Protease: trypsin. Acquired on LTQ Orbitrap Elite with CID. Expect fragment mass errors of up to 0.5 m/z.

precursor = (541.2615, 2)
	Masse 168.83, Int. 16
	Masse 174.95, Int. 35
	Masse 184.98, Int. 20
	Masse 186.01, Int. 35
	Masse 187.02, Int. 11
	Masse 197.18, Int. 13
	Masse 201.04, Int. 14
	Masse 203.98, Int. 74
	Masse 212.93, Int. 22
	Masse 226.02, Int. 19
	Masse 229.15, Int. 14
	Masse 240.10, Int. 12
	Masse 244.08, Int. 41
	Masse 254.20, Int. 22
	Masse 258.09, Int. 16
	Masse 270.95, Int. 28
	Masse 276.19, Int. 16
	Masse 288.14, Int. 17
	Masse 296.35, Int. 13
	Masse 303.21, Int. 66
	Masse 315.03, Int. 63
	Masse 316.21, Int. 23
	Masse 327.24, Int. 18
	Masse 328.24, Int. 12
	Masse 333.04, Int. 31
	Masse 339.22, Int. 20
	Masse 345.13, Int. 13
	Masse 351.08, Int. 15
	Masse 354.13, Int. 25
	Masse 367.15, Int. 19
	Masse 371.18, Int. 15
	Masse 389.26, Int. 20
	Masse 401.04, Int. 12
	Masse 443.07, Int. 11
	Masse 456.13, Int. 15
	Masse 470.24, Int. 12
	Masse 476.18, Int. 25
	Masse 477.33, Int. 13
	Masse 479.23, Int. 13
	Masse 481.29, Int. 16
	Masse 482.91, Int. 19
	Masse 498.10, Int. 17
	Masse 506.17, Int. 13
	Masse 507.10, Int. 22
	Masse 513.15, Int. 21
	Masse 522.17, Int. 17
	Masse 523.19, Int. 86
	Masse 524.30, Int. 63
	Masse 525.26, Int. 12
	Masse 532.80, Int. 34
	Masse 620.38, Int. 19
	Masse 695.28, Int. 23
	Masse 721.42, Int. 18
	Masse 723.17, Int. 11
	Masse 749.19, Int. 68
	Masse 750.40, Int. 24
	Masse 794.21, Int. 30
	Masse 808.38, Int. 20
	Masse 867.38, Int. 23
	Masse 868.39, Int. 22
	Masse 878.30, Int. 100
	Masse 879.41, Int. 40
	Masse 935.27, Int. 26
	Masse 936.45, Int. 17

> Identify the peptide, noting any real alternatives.
MRAGGFEEGK
Posterior probability: 0.99

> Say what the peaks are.
203.98: y2, 333.04: y3, 723.17: y7, 794.21: y8, 288.14: b2, 749.19: b7, 878.30: b8, 935.27: b9, 186.01: y2-H2O, 315.03: y3-H2O, 270.95: b2-NH3, 456.13: b5-NH3, 879.41: b8 iso1, 936.45: b9 iso1

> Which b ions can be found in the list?
b2, b7, b8 and b9.